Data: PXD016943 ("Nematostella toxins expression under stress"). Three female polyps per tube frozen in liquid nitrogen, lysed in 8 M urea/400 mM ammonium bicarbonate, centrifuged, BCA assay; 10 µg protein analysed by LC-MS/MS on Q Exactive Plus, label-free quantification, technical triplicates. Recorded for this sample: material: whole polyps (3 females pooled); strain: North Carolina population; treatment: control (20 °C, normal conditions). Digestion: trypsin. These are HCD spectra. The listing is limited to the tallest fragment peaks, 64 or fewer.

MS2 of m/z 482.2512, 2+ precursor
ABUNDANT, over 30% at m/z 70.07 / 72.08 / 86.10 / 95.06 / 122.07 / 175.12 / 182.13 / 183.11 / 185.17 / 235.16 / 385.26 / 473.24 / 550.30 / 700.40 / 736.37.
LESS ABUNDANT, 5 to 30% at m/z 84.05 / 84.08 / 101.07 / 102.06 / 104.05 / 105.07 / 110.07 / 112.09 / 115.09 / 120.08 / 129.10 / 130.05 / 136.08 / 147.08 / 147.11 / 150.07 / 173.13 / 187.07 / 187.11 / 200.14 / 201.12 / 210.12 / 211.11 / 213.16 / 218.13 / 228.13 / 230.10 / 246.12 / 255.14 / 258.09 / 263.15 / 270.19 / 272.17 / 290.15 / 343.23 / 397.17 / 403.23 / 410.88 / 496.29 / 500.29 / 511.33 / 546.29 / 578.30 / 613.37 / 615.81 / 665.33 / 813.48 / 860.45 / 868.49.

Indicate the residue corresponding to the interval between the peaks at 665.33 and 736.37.
With a residue mass of 71.04, alanine (A) matches the gap of 71.04.

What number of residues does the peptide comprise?
Residues: 8.

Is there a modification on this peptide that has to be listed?
Negative.

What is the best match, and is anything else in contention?
QVADFIDR
Match confidence: 0.99
Alternatives: none in contention

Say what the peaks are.
72.08 immonium V; 84.05 immonium Q-NH3; 86.10 immonium L/I; 101.07 a1; 112.09 immonium R-NH3; 120.08 immonium F; 175.12 y1; 200.14 a2; 210.12 b2-H2O; 211.11 b2-NH3; 228.13 b2; 290.15 y2; 397.17 b4-NH3; 403.23 y3; 473.24 parent-H2O²⁺; 550.30 y4; 665.33 y5; 736.37 y6

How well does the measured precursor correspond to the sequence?
Since the calculated m/z is 482.2483, the error works out to +5.9 ppm.